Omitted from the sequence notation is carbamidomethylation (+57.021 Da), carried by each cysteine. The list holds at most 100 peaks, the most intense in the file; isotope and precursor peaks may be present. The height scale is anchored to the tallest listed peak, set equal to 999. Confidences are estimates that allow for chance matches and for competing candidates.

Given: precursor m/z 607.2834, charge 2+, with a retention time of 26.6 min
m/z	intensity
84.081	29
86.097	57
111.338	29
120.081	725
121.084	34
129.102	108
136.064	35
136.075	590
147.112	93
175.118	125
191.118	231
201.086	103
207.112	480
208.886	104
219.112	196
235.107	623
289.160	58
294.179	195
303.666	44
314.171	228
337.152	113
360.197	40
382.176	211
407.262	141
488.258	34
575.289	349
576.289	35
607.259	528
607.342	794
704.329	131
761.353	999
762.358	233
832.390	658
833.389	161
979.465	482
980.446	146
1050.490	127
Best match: YAFAGESQANR
Posterior probability: 0.99
Formula: C52H76N16O18; Mass error: -0.1 ppm; Intensity explained: 70%; Bond coverage: 10 of 10; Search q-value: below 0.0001; Observed mass: 1212.552 Da
Explained peaks:
175.118,y1 +R
289.160,y2 +N
360.197,y3 +A
488.258,y4 +Q
575.289,y5 +S
704.329,y6 +E
761.353,y7 +G
832.390,y8 +A
979.465,y9 +F
1050.490,y10 +A
235.107,b2 +YA
382.176,b3 +F
207.112,a2
191.118,internal AF-CO
219.112,internal AF
120.081,Imm-F
136.075,Imm-Y
121.084,Imm-F iso1
576.289,y5 iso1
762.358,y7 iso1
833.389,y8 iso1

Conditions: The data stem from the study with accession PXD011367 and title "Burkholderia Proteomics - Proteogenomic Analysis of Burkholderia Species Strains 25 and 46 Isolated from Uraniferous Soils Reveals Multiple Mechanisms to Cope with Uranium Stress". Species of origin: Burkholderia sp. H5.7(2011). The sample: strain: SRS-46; genome: SAMN08567954; material: cells; treatment: untreated (no uranium); dose: 0 µM uranium; time: 1 day; medium: 4 M medium with 0.04% yeast extract. Digestion: trypsin. Analysis was carried out on Q Exactive.